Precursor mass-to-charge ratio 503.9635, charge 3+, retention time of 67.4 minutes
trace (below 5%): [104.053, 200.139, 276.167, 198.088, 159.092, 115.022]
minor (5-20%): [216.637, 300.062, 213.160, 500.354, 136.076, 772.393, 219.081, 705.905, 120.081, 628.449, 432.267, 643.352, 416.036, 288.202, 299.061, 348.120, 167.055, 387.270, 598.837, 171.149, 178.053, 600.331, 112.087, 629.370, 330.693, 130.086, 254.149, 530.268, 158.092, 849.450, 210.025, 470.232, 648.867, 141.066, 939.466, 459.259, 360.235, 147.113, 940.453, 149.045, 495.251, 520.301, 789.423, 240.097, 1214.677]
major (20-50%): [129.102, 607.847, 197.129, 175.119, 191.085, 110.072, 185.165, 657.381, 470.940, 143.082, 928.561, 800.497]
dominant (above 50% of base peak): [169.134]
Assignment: VPVGTQQGDKLVLR (very high)
Explained intensity: 51%
Neutral mass: 1508.869 Da
Fragment matches: R-NH3 immonium = 112.087 | y1-NH3 = 158.092 | a2 = 169.134 | y1 = 175.119 | internal LV-CO = 185.165 | b2 = 197.129 | internal LV = 213.160 | internal PVG = 254.149 | y2 = 288.202 | y3 = 387.270 | y13^3 = 470.940 | y4 = 500.354 | y9-NH3^2 = 520.301 | y11-H2O^2 = 598.837 | y11^2 = 607.847 | y5 = 628.449 | y12-NH3^2 = 648.867 | y12^2 = 657.381 | y13^2 = 705.905 | y7 = 800.497 | y8 = 928.561 | y11 = 1214.677

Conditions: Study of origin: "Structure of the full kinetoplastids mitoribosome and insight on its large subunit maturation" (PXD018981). Species in the dataset: Leishmania tarentolae and Trypanosoma cruzi cruzi. Digestion protease: trypsin. Peptides were fragmented with HCD and the spectra were recorded on Q Exactive.